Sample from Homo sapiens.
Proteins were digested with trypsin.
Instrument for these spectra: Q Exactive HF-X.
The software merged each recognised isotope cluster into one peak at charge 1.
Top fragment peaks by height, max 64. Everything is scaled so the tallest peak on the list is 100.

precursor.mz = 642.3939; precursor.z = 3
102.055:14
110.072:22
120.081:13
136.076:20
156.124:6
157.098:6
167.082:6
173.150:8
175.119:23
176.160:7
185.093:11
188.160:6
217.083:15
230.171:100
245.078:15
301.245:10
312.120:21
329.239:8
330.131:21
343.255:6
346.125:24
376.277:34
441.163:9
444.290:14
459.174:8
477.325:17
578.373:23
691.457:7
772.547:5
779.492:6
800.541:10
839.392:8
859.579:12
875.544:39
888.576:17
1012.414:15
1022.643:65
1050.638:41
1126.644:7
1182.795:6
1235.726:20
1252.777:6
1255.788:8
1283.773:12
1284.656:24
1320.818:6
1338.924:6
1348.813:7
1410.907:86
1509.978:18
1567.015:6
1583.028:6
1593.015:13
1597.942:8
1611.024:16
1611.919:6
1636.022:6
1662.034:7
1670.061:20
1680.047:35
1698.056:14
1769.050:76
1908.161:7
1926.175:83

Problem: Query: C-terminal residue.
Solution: Residue: lysine (K).

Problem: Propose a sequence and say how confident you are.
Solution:
* [TMT6plex]-VNK[TMT6plex]SYPSLTTK[TMT6plex] 0.99

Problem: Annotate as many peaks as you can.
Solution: y1 376.28 | y2 477.33 | y3 578.37 | y4 691.46 | y6 875.54 | b1 329.24 | b3 800.54 | b4²⁺ 444.29 | b5 1050.64 | a1 301.25 | a3 772.55 | a5 1022.64 | immonium Y 136.08 | tag ion 230.17

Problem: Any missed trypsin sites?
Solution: Total missed: 1 (after K3).

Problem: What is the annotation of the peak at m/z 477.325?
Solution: m/z 477.325 is due to y2, that is, the last 2 residues (TK), charge 1+.

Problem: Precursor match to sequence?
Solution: The m/z calculates to 642.3940, so the error is -0.2 ppm.

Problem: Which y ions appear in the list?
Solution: y1, y2, y3, y4 and y6.